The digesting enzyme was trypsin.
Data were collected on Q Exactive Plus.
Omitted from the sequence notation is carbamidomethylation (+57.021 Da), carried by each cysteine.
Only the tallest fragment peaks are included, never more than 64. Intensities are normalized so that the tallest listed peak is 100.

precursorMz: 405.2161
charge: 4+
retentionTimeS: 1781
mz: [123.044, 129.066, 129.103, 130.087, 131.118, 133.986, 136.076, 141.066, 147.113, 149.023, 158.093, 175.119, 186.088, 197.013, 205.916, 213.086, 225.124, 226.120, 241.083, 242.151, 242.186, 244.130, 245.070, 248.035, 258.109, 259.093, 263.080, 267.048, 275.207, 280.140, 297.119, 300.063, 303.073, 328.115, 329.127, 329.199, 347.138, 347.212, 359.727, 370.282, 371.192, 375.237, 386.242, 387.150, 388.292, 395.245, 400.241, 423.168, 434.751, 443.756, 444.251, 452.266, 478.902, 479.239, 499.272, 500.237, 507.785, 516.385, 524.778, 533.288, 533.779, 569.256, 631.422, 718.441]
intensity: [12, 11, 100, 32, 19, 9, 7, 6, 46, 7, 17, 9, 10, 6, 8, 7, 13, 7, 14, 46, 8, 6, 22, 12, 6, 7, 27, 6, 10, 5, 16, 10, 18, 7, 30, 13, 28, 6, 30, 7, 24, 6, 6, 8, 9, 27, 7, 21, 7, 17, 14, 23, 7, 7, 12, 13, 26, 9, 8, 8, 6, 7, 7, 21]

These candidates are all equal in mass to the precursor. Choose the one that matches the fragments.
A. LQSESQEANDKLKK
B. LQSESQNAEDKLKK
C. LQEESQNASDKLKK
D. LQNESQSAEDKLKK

Selected: C, LQEESQNASDKLKK.

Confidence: near certain
Ion assignments: y1 +K (147.113), y2 +K (275.207), y3 +L (388.292), y4 +K (516.385), y6 +SD (718.441), y6^2+ (359.727), y7^2+ +A (395.245), y8^2+ +N (452.266), b2 +LQ (242.151), b3 +E (371.192), b4 +E (500.237), y1-H2O (129.103), y1-NH3 (130.087), y3-H2O (370.282), y7-H2O^2+ (386.242), y8-NH3^2+ (443.756), y9-NH3^2+ (507.785), b2-NH3 (225.124), b5-H2O (569.256), internal QEE (387.150)